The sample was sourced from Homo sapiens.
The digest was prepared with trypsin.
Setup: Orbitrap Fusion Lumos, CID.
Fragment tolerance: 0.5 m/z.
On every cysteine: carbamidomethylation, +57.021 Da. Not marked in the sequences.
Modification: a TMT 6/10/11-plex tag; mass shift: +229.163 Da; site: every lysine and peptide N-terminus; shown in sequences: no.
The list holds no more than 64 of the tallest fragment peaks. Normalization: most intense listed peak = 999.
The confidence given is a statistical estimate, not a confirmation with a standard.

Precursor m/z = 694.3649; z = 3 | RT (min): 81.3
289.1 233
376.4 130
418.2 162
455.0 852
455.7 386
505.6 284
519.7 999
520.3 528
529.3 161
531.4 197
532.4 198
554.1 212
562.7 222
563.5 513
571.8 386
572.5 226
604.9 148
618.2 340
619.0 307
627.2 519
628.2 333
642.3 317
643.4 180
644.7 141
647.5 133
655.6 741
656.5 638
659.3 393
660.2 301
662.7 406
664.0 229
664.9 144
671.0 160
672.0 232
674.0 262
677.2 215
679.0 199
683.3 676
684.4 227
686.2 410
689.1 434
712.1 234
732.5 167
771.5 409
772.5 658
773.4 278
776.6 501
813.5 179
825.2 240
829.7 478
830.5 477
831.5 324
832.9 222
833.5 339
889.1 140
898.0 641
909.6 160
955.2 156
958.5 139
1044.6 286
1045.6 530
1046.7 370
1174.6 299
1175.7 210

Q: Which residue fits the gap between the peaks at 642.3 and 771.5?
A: The peaks are 129.2 apart, matching glutamate (E) with residue mass 129.0.

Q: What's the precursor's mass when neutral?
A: The expression (m/z − 1.00728) × 3 evaluates to 2080.073 Da.

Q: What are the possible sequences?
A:
* VEALEHESQGLQLENR, probability 99%

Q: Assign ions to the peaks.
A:
- 289.1: y2
- 418.2: y3
- 455.0: b6²⁺
- 519.7: b7²⁺
- 529.3: b3
- 531.4: y4
- 554.1: b8-H2O²⁺
- 627.2: b9²⁺
- 642.3: b4
- 655.6: b10²⁺
- 659.3: y5
- 712.1: b11²⁺
- 771.5: b5
- 772.5: y6
- 773.4: y6 M+1
- 829.7: y7
- 832.9: b13²⁺
- 1044.6: y9